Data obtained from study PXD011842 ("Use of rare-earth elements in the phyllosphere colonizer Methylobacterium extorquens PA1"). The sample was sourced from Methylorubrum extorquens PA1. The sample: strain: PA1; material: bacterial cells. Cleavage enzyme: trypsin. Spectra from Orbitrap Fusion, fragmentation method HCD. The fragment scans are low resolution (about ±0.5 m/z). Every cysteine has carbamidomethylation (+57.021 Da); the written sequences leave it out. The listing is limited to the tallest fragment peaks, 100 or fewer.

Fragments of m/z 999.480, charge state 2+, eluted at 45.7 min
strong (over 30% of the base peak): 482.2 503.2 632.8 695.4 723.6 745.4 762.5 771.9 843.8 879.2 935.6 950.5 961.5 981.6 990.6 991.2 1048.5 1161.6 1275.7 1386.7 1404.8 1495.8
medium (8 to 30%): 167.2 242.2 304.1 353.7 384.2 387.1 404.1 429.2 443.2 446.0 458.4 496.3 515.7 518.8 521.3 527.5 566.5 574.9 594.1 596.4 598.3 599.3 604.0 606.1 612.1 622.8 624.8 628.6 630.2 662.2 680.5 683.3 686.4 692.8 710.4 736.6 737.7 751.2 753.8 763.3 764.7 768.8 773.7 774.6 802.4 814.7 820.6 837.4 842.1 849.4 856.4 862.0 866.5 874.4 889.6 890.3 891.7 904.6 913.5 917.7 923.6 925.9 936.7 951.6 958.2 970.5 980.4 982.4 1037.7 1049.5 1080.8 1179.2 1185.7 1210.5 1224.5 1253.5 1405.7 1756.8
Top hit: GAIAGSHENLSSELEGAAER
Match probability: 99%
Modifications: none
Theoretical neutral mass: 1996.9450 Da
Explained intensity: 42%
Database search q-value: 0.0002
Neutral mass: 1996.945 Da
Residues the ladder does not order: G1-A2, G5-H7, L14-E15, E19-R20
Peaks accounted for:
  242.2 b3
  304.1 y2
  429.2 a6 or y4-NH3
  446.0 y4
  503.2 y5
  594.1 b7
  695.4 a8
  723.6 b8
  745.4 y7
  837.4 b9
  843.8 y16++
  856.4 y8-H2O
  874.4 y8
  879.2 y17++
  935.6 y18++
  950.5 b10
  951.6 b10 isotope
  961.5 y9
  990.6 precursor-H2O++
  1037.7 b11
  1048.5 y10
  1049.5 y10 isotope
  1161.6 y11
  1253.5 b13
  1275.7 y12
  1404.8 y13
  1405.7 y13 isotope
  1495.8 b15
  1756.8 y17